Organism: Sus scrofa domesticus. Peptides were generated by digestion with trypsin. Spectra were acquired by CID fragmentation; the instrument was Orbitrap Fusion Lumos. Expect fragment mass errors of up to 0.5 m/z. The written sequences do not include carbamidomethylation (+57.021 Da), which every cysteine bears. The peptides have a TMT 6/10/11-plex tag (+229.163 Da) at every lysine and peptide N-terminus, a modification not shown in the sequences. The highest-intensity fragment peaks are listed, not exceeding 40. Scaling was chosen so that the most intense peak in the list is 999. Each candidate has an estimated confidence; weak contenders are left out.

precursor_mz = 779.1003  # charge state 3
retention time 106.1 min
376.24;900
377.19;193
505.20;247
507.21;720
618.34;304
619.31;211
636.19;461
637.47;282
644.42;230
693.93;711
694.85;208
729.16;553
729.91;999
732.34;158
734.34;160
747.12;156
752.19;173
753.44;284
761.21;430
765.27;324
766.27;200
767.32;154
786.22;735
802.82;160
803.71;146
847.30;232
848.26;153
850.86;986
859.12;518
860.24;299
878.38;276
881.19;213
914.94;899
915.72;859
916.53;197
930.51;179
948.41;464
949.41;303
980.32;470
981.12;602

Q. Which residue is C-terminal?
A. The residue is lysine (K).

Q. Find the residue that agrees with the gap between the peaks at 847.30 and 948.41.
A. The step is 101.11; threonine (T) has residue mass 101.05 and matches it.

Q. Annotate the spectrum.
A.
m/z 376.24: y1 +K
m/z 507.21: y2 +M
m/z 636.19: y3 +E
m/z 765.27: y4 +E
m/z 878.38: y5 +I
m/z 949.41: y6 +A
m/z 734.34: b4
m/z 847.30: b5 +L
m/z 948.41: b6 +T
m/z 644.42: b9++ +PIE
m/z 693.93: b10++ +V
m/z 729.16: b11++ +A
m/z 786.22: b12++ +I
m/z 914.94: b14++ +EE
m/z 980.32: b15++ +M
m/z 930.51: b6-H2O
m/z 850.86: y13++ or b13++
m/z 377.19: y1 13C
m/z 766.27: y4 13C
m/z 848.26: b5 13C

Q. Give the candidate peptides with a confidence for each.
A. EEFVLTPIEVAIEEMK [0.99]

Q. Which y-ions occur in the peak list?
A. y1, y2, y3, y4, y5 and y6.

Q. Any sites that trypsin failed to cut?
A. Count: 0.